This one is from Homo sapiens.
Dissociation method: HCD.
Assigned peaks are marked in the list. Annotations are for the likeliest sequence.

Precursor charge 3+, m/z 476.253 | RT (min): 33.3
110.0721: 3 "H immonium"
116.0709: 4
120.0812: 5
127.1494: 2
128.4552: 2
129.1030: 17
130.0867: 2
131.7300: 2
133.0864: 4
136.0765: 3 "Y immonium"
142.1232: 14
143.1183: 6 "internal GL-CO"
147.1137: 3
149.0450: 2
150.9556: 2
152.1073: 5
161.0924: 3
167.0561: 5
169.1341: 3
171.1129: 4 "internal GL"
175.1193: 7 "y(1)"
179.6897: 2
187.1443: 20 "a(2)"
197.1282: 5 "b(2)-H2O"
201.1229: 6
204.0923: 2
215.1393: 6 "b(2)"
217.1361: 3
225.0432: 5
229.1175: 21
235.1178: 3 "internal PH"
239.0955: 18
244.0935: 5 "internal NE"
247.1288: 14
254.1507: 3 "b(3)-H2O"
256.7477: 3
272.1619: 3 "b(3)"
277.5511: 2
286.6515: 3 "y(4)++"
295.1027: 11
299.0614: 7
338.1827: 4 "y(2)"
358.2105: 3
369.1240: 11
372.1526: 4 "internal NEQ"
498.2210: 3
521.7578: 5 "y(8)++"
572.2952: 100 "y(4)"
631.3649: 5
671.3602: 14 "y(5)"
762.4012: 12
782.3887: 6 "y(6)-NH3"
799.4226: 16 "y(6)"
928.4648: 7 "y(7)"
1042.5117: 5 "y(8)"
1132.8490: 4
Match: LTGLNEQVPHYR - 0.99
Molecular formula: C63H99N19O19
Cleavages seen: 9 of 11
Protein's organism: Homo sapiens
Observed mass: 1425.737 Da
Stretches of unproven order: L1-T2, P9-H10